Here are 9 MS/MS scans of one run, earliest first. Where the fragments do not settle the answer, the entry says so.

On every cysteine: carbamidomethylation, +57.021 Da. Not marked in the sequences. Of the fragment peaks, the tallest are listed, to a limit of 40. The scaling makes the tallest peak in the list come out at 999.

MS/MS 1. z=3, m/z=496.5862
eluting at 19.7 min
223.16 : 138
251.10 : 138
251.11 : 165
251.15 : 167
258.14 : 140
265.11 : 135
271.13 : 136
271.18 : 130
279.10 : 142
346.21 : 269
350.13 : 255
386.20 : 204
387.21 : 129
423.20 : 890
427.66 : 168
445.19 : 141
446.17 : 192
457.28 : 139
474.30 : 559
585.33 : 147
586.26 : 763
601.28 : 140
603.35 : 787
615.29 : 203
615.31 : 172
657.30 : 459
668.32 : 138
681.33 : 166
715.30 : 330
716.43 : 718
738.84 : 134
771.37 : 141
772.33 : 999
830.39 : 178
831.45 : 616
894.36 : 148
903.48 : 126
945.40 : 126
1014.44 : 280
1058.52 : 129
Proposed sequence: GHIDYADLEKQAK (98%)
Fragment matches: 223.16 HI-CO internal | 251.15 HI internal | 258.14 EK internal | 279.10 DY internal | 346.21 y3 | 350.13 DYA internal | 386.20 EKQ internal | 423.20 b4 | 457.28 y4-NH3 | 474.30 y4 | 585.33 y5-H2O | 586.26 b5 | 603.35 y5 | 657.30 b6 | 716.43 y6 | 772.33 b7 | 831.45 y7 | 1014.44 b9

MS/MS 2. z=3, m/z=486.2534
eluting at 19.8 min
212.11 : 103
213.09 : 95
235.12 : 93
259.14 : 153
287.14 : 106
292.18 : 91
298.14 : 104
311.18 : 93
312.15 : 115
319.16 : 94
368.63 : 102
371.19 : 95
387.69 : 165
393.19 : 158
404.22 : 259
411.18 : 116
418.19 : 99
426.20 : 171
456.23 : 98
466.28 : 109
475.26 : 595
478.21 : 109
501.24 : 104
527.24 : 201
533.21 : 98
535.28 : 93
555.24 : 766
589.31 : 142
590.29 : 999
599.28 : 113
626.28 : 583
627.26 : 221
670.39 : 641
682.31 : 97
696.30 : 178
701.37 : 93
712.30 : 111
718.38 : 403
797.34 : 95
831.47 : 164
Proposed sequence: QTVDE[-18.0106]ALKDAQTR (40%); alternatively QTVD[-18.0106]EALKDAQTR (35%); alternatively QT[-18.0106]VDEALKDAQTR (10%)
The peaks do not settle the modification site.
Fragment matches for the first candidate: 212.11 b2-H2O | 213.09 b2-NH3 | 259.14 y2-NH3 | 312.15 b3-NH3 | 404.22 y3 | 411.18 DE[-18.0106]AL internal | 426.20 b4-H2O | 475.26 y4 | 527.24 a5 | 555.24 b5 | 590.29 y5 | 626.28 b6 | 701.37 y6-NH3 | 718.38 y6 | 831.47 y7

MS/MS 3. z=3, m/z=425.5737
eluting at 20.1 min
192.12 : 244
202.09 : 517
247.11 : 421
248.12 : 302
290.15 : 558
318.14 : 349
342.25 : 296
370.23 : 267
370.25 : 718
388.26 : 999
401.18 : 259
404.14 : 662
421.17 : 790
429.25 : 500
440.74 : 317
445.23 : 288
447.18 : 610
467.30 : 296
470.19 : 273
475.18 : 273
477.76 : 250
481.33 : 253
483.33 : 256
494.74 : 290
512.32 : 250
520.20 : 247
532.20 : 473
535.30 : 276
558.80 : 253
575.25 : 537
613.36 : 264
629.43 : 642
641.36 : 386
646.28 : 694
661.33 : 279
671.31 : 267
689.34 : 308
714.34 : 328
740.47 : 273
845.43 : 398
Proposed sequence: not identified

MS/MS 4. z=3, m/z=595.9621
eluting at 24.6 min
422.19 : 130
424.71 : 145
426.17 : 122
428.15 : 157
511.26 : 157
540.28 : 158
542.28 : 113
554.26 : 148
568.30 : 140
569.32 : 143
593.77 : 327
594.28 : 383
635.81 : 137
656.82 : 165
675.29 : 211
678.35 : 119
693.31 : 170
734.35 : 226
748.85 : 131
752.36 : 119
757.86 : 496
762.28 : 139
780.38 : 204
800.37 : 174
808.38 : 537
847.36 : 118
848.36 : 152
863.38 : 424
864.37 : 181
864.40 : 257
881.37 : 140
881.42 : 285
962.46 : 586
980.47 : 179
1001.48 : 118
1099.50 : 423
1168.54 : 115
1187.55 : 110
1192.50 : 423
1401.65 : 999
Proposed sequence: unassigned

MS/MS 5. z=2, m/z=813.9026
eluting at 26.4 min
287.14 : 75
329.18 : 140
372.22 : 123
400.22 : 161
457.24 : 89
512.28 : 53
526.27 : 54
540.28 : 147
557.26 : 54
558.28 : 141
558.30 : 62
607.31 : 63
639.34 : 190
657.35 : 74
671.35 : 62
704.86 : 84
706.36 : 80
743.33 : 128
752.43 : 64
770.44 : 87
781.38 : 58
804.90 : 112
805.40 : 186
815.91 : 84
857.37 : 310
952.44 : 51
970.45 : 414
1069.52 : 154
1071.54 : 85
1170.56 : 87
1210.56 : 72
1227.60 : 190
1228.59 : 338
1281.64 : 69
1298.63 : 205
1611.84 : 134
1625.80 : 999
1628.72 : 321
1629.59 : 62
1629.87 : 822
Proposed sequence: SGALAGTVLNDAN[-17.0265]NQAK (35%); alternatively SGALAGTVLNDANN[-17.0265]QAK (35%); alternatively SGALAGTVLNDANNQ[-17.0265]AK (5%)
The peaks do not settle the modification site.
Fragment matches for the first candidate: 329.18 b4 | 372.22 a5 | 400.22 b5 | 457.24 b6 | 526.27 y10-H2O^2 | 540.28 b7-H2O | 557.26 y5 | 558.30 b7 | 639.34 b8-H2O | 657.35 b8 | 706.36 y14^2 | 743.33 y7 | 752.43 b9-H2O | 770.44 b9 | 804.90 parent-H2O^2 | 805.40 parent-NH3^2 | 857.37 y8 | 952.44 y9-H2O | 970.45 y9 | 1069.52 y10 | 1170.56 y11 | 1210.56 y12-NH3 | 1227.60 y12 | 1298.63 y13

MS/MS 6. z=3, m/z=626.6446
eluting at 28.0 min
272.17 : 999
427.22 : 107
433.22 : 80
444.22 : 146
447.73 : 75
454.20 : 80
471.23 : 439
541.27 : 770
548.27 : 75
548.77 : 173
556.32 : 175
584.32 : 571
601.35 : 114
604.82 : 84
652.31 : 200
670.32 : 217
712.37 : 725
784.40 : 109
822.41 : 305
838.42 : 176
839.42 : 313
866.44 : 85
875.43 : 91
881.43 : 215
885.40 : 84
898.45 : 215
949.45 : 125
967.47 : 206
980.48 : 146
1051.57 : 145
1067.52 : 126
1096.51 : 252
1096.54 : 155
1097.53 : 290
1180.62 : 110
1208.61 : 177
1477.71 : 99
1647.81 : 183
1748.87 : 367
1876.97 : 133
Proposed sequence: RADQIQWS[-18.0106]AGIEPGDPR (75%)
Fragment matches: 272.17 y2 | 444.22 y4 | 454.20 b4-NH3 | 471.23 b4 | 541.27 y5 | 548.27 b10^2 | 556.32 a5 | 584.32 b5 | 604.82 b11^2 | 652.31 y6-H2O | 670.32 y6 | 712.37 b6 | 822.41 y8-H2O | 881.43 b7-NH3 | 898.45 b7 | 949.45 b8-H2O | 967.47 b8 | 980.48 y10 | 1180.62 a11 | 1208.61 b11

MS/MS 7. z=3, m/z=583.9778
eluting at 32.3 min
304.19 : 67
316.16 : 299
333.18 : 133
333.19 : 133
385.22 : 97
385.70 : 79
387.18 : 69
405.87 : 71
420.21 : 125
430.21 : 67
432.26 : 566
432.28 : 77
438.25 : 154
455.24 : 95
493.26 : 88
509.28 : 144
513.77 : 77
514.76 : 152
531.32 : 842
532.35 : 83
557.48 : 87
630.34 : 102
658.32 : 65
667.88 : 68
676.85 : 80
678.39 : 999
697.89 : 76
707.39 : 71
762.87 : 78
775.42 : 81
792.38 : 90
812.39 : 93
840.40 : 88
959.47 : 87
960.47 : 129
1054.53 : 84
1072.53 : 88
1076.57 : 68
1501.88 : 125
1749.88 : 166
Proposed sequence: QKQAAFS[-18.0106]DTIFVVGTR (20%); alternatively QKQAAFSD[-18.0106]TIFVVGTR (15%); alternatively QKQAAFSDT[-18.0106]IFVVGTR (5%)
The peaks do not settle the modification site.
Fragment matches for the first candidate: 316.16 y3-NH3 | 333.18 y3 | 385.22 b3 | 432.26 y4 | 438.25 b4-H2O | 509.28 b5-H2O | 531.32 y5 | 678.39 y6 | 840.40 b8-H2O | 959.47 b9 | 1054.53 b10-H2O | 1072.53 b10 | 1076.57 y10

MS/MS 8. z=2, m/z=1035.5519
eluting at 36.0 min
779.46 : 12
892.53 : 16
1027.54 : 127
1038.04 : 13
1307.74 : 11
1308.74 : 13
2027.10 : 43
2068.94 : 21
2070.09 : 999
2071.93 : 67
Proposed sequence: [+43.0058]-SKIFEDNSLTIGHTPLVR (30%)
Fragment matches: 779.46 y7 | 892.53 y8 | 1307.74 y12 | 1308.74 y12+i | 2070.09 parent

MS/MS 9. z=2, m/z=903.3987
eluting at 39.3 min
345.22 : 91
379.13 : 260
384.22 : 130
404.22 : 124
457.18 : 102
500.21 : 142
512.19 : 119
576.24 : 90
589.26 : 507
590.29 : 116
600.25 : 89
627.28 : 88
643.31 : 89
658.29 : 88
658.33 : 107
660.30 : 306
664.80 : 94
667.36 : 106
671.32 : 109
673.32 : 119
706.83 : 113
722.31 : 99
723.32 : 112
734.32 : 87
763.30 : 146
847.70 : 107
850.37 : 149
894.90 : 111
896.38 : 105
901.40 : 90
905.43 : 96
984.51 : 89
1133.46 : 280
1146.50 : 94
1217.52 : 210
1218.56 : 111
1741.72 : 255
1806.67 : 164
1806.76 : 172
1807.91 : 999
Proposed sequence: VNVAGMTPDNM[+15.9949]APLCEA (70%); alternatively VNVAGM[+15.9949]TPDNMAPLCEA (10%)
The peaks do not settle the modification site.
Fragment matches for the first candidate: 379.13 y3 | 384.22 b4 | 500.21 PLCE internal | 589.26 y5 | 660.30 y6 | 673.32 b7 | 894.90 parent-NH3^2 | 1133.46 y10 | 1146.50 b11 | 1217.52 b12

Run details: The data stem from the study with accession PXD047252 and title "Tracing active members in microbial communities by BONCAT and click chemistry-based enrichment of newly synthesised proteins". The study covers Saccharomyces cerevisiae and Escherichia coli str. K-12 substr. W3110. Recorded for this sample: extract: newly synthesised protein eluate (amino acid-blocked streptavidin beads). The proteins had been digested by trypsin. The mass spectrometer used for acquisition was Bruker Daltonics timsTOF series.